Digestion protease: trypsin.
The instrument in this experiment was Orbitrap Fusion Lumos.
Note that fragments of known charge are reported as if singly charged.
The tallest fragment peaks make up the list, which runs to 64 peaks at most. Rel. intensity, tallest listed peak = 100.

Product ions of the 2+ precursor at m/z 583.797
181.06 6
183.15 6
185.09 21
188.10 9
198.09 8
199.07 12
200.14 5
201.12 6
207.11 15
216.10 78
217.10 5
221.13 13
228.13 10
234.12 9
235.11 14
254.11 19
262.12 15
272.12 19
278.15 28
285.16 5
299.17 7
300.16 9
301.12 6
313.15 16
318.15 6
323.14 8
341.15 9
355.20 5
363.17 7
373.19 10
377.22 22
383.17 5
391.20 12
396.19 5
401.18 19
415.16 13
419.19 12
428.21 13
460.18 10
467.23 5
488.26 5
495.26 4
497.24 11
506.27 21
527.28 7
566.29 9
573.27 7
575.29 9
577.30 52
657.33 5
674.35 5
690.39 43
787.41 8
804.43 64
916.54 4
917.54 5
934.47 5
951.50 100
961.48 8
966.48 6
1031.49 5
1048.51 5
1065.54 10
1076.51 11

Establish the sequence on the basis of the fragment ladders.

Converting the precursor at m/z 583.797 (2+) to neutral mass gives 1165.579 Da.

y ladder, read from the C-terminal end, beginning with water plus a proton (19.018):
y2 278.15: +259.13 = a gap that fits K + M (order open)
y3 377.22: +99.07 = V
y4 506.27: +129.05 = E
y5 577.30: +71.03 = A
y6 690.39: +113.09 = L/I
y7 804.43: +114.04 = N
y8 951.50: +147.07 = F
y9 1065.54: +114.04 = N
End of the y ladder to MH+: 101.05 = T

b ions in order from the N-terminus, measured from a proton (1.007):
b2 216.10: +215.09 = a gap that fits N + T, or Q + S (order open)
b3 363.17: +147.07 = F

From these steps alone: TNFNLAEV[259.13 Da]. I and L are not distinguished.

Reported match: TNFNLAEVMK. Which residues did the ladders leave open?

- MK: calculated 259.135, observed 259.13
Whole peptide: calculated 1165.580 Da, measured 1165.579.

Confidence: 99%
Marked peaks:
278.15,y2
377.22,y3
506.27,y4
577.30,y5
690.39,y6
804.43,y7
951.50,y8
1065.54,y9
216.10,b2
363.17,b3
488.26,y4-H2O
787.41,y7-NH3
934.47,y8-NH3
1048.51,y9-NH3
198.09,b2-H2O
199.07,b2-NH3
460.18,b4-NH3
573.27,b5-NH3
188.10,a2
575.29,parent-NH3 2+
200.14,int NL-CO
228.13,int NL
234.12,int NF-CO
262.12,int NF
299.17,int NLA
300.16,int AEV
428.21,int NLAE